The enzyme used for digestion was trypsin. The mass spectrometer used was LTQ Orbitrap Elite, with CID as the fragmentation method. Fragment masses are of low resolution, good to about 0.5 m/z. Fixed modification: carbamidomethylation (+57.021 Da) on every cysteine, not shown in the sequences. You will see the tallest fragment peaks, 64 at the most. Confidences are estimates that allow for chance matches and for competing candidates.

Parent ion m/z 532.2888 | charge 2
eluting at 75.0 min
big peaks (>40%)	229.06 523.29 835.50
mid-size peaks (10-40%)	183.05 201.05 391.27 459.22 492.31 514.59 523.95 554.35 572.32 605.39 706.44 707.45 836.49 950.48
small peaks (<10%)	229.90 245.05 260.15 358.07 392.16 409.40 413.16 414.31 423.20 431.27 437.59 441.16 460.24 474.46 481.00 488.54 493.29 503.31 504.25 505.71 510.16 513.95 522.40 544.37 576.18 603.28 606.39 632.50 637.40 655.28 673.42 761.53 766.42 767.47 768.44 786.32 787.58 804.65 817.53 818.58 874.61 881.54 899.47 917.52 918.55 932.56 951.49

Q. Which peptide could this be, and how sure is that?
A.
1. LDETLTMLK (prob. 0.99)

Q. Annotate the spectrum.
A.
  201.05 a(2)
  229.06 b(2)
  260.15 y(2)
  358.07 b(3)
  391.27 y(3)
  392.16 y(3) M+1
  431.27 a(4)
  441.16 b(4)-H2O
  459.22 b(4)
  460.24 b(4) M+1
  492.31 y(4)
  493.29 y(4) M+1
  523.29 p-H2O++
  544.37 a(5)
  554.35 b(5)-H2O
  572.32 b(5)
  605.39 y(5)
  606.39 y(5) M+1
  655.28 b(6)-H2O
  673.42 b(6)
  706.44 y(6)
  707.45 y(6) M+1
  786.32 b(7)-H2O
  817.53 y(7)-H2O
  818.58 y(7)-H2O M+1
  835.50 y(7)
  836.49 y(7) M+1
  899.47 b(8)-H2O
  917.52 b(8)
  918.55 b(8) M+1
  932.56 y(8)-H2O
  950.48 y(8)
  951.49 y(8) M+1

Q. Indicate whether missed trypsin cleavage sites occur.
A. The peptide contains none.

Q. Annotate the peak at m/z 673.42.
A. m/z 673.42: b(6), the first 6 residues (LDETLT), charge 1+.

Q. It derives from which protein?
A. Endoglucanase (HNR31_000514, A0A7V9Z474), residues 4 to 12.

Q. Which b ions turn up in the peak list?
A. b2, b3, b4, b5, b6 and b8.